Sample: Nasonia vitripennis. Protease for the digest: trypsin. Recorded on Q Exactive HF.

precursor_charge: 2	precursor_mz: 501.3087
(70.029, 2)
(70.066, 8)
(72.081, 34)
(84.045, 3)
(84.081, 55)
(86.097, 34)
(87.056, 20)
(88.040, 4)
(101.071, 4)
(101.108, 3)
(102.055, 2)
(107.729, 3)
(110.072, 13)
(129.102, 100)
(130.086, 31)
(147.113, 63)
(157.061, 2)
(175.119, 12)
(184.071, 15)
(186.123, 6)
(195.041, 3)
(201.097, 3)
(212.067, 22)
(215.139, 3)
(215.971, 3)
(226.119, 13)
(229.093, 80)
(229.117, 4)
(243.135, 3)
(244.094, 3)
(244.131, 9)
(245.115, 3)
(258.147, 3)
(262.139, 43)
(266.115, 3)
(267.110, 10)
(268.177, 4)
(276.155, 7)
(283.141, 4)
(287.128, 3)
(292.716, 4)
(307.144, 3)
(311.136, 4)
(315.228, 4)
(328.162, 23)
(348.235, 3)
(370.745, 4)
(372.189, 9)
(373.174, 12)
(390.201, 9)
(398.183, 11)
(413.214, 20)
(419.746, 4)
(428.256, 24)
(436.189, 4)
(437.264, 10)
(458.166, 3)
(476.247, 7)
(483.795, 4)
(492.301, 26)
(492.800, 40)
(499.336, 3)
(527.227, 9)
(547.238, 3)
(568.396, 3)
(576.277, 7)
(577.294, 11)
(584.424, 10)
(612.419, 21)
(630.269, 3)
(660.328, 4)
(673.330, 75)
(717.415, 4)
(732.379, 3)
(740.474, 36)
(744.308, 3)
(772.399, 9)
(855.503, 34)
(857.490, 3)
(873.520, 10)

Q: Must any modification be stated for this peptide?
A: Modifications to report: none.

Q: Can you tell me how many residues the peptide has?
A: Residue count: 8.

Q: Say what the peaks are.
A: 147.113 (y(1)), 262.139 (y(2)), 390.201 (y(3)), 717.415 (y(6)), 873.520 (y(7)), 437.264 (y(7) 2+), 499.336 (b(4)), 612.419 (b(5)), 740.474 (b(6)), 370.745 (b(6) 2+), 855.503 (b(7)), 428.256 (b(7) 2+), 129.102 (y(1)-H2O), 130.086 (y(1)-NH3), 244.131 (y(2)-H2O), 245.115 (y(2)-NH3), 372.189 (y(3)-H2O), 373.174 (y(3)-NH3), 268.177 (b(2)-NH3), 419.746 (b(7)-NH3 2+), 101.108 (a(1)), 584.424 (a(5)), 492.301 (precursor-H2O 2+), 492.800 (precursor-NH3 2+), 84.045 (immonium Q-NH3), 84.081 (immonium K-NH3), 86.097 (immonium L/I), 88.040 (immonium D), 101.071 (immonium Q)

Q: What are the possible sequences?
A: KRLTIQDK, 0.99

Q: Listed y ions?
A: y1, y2, y3, y6 and y7.

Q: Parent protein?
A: Large ribosomal subunit protein uL18 (A0A7M7GB40), residues 34 to 41.

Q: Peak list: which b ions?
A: b4, b5, b6 and b7.